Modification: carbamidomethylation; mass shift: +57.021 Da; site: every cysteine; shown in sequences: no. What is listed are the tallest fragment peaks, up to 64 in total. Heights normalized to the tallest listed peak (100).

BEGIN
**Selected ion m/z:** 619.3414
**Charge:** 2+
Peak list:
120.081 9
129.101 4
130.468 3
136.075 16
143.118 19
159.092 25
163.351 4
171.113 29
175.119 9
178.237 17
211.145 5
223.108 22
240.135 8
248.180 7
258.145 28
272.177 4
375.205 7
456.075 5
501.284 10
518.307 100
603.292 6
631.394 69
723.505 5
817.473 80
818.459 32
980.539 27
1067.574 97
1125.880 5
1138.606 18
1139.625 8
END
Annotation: 175.12 is y_1 +R | 518.31 is y_4 +PFV | 631.39 is y_5 +L | 817.47 is y_6 +W | 980.54 is y_7 +Y | 1067.57 is y_8 +S | 1138.61 is y_9 +A | 171.11 is b_2 +VA | 258.15 is b_3 +S | 501.28 is y_4-NH3 | 240.14 is b_3-H2O | 143.12 is a_2 | 211.15 is int LP | 120.08 is imm(F) | 136.08 is imm(Y) | 159.09 is imm(W)
Best candidate: VASYWLPFVR
Confidence: 0.99
Modified residues: none
Theoretical neutral mass: 1236.6655 Da
Precursor mass error: +2.2 ppm
Share of listed intensity explained: 81%
Source protein: Mitochondrial Rho GTPase (LOC113506075, A0A7E5WV70)
Position in protein: 98-107
Organism: Trichoplusia ni
Stretches of unproven order: P7-V9

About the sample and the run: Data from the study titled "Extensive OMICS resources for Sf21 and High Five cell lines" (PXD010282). The study covers Spodoptera frugiperda and Trichoplusia ni. The sample: strain: High Five; material: cells; extract: tryptic peptides, high pH reversed-phase prefractionated; method: MaxQuant Andromeda peak list, HCD FTMS. enzyme=trypsin. Fragments with a clear isotope pattern were recalculated as singly charged ions.